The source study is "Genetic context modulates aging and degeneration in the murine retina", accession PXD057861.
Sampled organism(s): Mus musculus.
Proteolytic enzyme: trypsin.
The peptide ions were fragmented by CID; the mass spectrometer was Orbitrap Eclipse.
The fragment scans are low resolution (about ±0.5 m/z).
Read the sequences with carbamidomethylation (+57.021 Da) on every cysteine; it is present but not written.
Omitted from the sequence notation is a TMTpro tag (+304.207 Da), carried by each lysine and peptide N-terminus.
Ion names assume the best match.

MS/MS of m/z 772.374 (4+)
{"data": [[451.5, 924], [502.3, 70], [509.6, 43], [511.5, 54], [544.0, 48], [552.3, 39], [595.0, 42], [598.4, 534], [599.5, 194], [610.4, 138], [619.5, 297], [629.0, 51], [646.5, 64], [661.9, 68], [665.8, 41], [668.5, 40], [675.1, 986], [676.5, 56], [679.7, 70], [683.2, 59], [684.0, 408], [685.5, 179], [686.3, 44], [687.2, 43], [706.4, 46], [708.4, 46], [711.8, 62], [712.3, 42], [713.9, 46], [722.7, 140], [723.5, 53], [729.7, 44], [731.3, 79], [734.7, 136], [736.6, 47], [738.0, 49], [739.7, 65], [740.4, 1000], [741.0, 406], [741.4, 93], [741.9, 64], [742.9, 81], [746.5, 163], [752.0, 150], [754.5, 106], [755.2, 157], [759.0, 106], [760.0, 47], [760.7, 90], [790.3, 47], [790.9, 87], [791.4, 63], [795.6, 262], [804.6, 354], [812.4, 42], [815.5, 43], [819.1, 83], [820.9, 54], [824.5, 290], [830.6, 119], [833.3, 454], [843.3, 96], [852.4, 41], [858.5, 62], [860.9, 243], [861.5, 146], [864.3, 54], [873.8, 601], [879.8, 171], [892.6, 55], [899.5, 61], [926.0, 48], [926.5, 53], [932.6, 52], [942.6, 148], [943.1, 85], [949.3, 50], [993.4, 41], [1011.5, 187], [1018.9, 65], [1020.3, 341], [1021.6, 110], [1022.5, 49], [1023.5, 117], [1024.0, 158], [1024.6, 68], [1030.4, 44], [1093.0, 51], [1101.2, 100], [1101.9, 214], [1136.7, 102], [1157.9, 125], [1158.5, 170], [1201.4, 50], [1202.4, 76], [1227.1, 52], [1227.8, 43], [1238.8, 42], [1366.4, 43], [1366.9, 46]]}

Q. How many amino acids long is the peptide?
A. Length: 21 residues.

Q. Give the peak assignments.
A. 451.5 [y_1]; 598.4 [y_2]; 685.5 [y_3]; 860.9 [y_12^2+]; 791.4 [b_4]; 892.6 [b_5]; 1021.6 [b_6]; 1136.7 [b_7]; 619.5 [b_8^2+]; 684.0 [b_9^2+]; 833.3 [b_12^2+]; 1020.3 [b_15^2+]; 1101.9 [b_16^2+]; 1158.5 [b_17^2+]; 754.5 [y_4-H2O]; 740.4 [y_10^2+ or b_10^2+]; 795.6 [b_11-H2O^2+ or y_11-H2O^2+]; 804.6 [y_11^2+ or b_11^2+]; 599.5 [y_2 13C]; 686.3 [y_3 13C]; 1022.5 [b_6 13C]

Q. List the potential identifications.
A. NQDETEDTELQGMNEYLSSFK (confidence 0.99)

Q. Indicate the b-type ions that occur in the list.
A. b4, b5, b6, b7, b8, b9, b12, b15, b16 and b17.

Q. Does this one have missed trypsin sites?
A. The peptide contains none.